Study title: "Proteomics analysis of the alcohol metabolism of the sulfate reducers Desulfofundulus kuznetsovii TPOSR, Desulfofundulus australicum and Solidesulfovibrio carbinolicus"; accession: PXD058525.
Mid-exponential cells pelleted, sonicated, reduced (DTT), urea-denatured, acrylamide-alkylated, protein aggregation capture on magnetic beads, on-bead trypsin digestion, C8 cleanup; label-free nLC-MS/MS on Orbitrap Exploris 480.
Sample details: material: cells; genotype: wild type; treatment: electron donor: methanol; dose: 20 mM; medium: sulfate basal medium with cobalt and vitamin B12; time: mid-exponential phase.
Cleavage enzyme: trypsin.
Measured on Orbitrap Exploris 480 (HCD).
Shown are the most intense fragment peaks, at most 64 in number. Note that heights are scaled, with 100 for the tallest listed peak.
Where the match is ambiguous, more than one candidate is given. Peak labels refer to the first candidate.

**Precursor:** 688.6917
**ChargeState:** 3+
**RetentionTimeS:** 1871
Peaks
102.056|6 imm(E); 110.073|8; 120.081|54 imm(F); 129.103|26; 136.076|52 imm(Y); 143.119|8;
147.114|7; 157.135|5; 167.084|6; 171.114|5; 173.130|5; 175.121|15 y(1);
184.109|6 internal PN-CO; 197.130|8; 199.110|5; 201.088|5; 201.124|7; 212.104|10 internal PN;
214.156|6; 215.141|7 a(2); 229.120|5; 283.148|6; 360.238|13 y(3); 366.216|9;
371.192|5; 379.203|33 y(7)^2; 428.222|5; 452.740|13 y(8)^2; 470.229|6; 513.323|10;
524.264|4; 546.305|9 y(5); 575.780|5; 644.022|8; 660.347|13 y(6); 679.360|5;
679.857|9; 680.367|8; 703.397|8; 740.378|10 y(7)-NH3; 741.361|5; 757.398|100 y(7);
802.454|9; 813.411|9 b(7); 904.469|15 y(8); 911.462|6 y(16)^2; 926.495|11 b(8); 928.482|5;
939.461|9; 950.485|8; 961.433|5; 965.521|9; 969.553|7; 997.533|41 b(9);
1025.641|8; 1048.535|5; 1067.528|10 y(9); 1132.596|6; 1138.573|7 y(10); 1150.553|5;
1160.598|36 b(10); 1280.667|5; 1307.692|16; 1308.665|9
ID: LEDGRELLAYFPNADGKR
Confidence in the match: almost certain
Modifications: none | Error: +4.7 ppm | Explained intensity: 61% | Bond coverage: 10 of 17 | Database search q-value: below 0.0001 | Protein match: Peptidase C14 caspase domain-containing protein (C3Y92_11990, A0A4V0YQY3) | Location: 503-520 | Neutral mass: 2063.053 Da | Order taken from the database: L1-E2, D3-L7, A14-D15, G16-K17